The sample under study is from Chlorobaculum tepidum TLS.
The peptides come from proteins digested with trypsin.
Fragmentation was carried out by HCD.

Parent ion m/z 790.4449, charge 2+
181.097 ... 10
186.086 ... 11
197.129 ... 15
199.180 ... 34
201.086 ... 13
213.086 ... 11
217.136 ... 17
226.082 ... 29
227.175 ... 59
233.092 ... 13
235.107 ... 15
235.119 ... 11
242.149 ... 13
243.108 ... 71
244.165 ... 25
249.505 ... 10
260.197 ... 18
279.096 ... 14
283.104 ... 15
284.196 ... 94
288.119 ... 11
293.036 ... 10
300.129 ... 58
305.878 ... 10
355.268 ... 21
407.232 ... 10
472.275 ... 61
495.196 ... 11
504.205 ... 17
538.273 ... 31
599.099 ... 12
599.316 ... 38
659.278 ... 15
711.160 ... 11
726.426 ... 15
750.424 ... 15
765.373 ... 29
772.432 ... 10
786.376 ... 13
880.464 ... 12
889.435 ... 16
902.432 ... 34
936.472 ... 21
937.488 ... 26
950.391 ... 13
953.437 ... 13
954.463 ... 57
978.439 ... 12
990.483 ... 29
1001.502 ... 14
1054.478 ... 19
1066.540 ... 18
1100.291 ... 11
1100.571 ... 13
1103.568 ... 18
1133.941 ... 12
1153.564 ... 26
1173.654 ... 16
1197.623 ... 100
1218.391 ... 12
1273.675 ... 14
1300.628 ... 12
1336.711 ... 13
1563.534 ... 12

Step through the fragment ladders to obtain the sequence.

The precursor appears at m/z 790.4449 with charge 2+; its neutral mass is 1578.875 Da.

y series | from C-terminus | start H2O + H+ (19.018):
y2 244.165: +225.147 = a gap that fits K + P (order open)
y? 765.373: +521.208 = a gap, not read here
y? 902.432: +137.059 = H
y? 1001.502: +99.070 = V
y? 1100.571: +99.069 = V
y? 1197.623: +97.052 = P
The last y ion falls 382.26 short of MH+, which corresponds to a gap, not read here

b ions, from the N-terminus, starting at a proton (1.007):
b2 227.175: +226.168 = maybe L/I + L/I
b3 284.196: +57.021 = G
b? 1173.654: +889.458 = a gap, not read here
b? 1336.711: +163.057 = Y
What remains between the final b ion and the whole peptide (MH+, less water)? 225.16 = a gap that fits K + P (order open)

The complement of y 1197.623 lies 99.07 from b 284.196: V
The complement of y 765.373 lies 358.14 from b 1173.654: a gap, not read here

Reading, N- to C-terminus: [gap 226.168]GVPVVH[gap 358.14]Y[gap 225.147] (unresolved stretches are given as masses).

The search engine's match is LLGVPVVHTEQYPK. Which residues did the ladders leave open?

LL accounts for the 226.168 gap (calc. 226.168).
TEQ accounts for the 358.14 gap (calc. 358.149).
PK accounts for the 225.147 gap (calc. 225.148).
Whole peptide: calculated 1578.877 Da, measured 1578.875.

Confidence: confident, 99%
Peak assignments:
199.180: a_2
227.175: b_2
244.165: y_2
284.196: b_3
599.316: y_10²⁺
765.373: y_6
902.432: y_7
1001.502: y_8
1100.571: y_9
1173.654: b_11
1197.623: y_10
1336.711: b_12